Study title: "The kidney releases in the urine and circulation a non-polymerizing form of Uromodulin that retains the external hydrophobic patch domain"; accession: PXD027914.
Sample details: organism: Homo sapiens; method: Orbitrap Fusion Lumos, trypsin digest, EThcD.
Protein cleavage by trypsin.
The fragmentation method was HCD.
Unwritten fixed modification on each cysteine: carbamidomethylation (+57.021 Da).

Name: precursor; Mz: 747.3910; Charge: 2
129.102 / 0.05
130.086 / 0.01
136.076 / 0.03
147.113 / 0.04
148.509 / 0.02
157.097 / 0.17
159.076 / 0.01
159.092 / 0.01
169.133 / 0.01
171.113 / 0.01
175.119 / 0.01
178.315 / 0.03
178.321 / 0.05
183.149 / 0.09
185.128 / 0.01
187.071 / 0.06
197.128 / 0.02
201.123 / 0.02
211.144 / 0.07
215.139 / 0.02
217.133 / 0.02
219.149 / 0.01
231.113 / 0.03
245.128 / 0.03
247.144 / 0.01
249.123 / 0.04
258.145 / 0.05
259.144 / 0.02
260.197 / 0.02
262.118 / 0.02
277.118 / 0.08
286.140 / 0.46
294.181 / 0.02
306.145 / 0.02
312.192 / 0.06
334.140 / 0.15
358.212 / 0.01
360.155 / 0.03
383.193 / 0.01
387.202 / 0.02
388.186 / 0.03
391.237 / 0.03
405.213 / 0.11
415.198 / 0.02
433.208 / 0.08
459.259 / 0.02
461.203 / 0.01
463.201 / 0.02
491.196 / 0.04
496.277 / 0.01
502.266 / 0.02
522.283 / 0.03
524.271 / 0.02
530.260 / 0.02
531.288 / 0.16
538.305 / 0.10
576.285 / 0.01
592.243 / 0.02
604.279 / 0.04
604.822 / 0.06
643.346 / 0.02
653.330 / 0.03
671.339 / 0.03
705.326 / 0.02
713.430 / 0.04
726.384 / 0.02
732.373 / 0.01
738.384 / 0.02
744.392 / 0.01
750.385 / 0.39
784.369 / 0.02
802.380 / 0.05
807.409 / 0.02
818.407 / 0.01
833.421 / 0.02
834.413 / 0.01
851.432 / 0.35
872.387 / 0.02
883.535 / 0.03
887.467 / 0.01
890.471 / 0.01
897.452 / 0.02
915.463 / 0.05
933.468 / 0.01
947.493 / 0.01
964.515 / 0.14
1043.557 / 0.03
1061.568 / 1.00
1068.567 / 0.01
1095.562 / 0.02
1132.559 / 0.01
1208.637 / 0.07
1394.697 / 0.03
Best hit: VGEFPITPDFMLK [confident, 99%]
Mods: none
Calculated mass: 1492.7636 Da
Precursor mass error: +2.6 ppm
Matched intensity: 85%
Residues the ladder does not order: none
Ion assignments: a2 129.10, y1-17 130.09, y1 147.11, b2 157.10, internal GE-28 159.08, internal PI-28 183.15, internal GE 187.07, internal IT-18 197.13, internal PI 211.14, internal IT 215.14, internal FP-28 217.13, internal FP 245.13, internal EF-28 249.12, a3 258.15, y2 260.20, internal EF 277.12, b3 286.14, internal PIT-18 294.18, internal PIT 312.19, internal GEF 334.14, internal FPI 358.21, internal PDF 360.16, y3 391.24, a4 405.21, b4-18 415.20, b4 433.21, internal FPIT 459.26, internal TPDF 461.20, internal PDFM 491.20, a5 502.27, y9-18(2+) 522.28, internal PITPD 524.27, b5 530.26, y9(2+) 531.29, y4 538.31, internal PDFML 604.28, y10(2+) 604.82, b6 643.35, y5 653.33, internal PITPDF 671.34, b7-18 726.38, y6-18 732.37, prec-18(2+) 738.38, b7 744.39, y6 750.39, y7-18 833.42, y7-17 834.41, y7 851.43, y8-17 947.49, y8 964.52, y9-18 1043.56, y9 1061.57, y10 1208.64, y12 1394.70